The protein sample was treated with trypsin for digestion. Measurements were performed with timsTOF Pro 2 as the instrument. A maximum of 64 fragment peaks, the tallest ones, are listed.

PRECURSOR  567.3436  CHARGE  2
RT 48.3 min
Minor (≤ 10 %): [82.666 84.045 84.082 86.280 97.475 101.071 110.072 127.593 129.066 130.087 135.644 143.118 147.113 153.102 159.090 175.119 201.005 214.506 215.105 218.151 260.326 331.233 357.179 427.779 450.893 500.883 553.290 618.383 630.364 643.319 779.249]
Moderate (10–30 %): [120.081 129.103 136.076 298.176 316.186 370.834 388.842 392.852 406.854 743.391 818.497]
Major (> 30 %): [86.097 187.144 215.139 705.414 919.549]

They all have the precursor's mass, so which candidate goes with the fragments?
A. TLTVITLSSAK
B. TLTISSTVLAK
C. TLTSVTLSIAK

Best fit: B
A count of matched b and y ions gives 6 for A, 9 for B and 7 for C.

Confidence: very high
Peak annotations: Imm-K-NH3 = 84.082, Imm-L/I = 86.097, y1-H2O = 129.103, y1-NH3 = 130.087, y1 = 147.113, a2 = 187.144, b2 = 215.139, y2 = 218.151, b3-H2O = 298.176, b3 = 316.186, y3 = 331.233, y6 = 618.383, y7 = 705.414, y8 = 818.497, y9 = 919.549